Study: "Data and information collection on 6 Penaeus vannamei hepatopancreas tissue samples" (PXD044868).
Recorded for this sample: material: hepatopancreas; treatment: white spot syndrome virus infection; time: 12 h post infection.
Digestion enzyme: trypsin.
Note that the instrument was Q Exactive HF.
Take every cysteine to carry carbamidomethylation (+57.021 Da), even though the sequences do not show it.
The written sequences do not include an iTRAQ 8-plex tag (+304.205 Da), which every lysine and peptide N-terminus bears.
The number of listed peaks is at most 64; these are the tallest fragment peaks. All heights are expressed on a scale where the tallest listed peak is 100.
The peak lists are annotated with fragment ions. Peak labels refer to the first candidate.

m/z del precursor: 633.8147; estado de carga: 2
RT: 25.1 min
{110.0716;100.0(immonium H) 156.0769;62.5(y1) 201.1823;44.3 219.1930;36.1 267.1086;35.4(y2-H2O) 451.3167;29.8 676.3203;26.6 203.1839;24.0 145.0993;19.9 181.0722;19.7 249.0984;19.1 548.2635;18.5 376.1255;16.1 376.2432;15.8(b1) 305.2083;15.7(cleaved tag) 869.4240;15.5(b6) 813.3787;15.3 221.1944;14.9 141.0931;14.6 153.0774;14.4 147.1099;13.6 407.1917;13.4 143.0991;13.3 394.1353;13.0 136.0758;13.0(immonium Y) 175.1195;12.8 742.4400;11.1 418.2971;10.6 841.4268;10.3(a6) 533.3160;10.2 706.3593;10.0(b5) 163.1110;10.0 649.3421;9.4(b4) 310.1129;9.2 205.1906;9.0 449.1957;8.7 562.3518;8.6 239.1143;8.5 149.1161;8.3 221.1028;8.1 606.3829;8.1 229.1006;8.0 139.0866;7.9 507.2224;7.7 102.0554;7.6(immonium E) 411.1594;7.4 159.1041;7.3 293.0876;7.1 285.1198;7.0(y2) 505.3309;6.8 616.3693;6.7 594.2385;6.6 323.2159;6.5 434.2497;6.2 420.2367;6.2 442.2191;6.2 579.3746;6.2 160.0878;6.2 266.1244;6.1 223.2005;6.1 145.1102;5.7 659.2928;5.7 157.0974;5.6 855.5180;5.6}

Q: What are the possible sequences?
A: ATGDGYLEH, very strong

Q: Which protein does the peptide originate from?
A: Protein containing Polysaccharide lyase family 8, central (C7M84_023749, A0A3R7QLT7), residues 233 to 241 (not unique: other genes encoding it, 1).

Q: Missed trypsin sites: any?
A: No site was missed.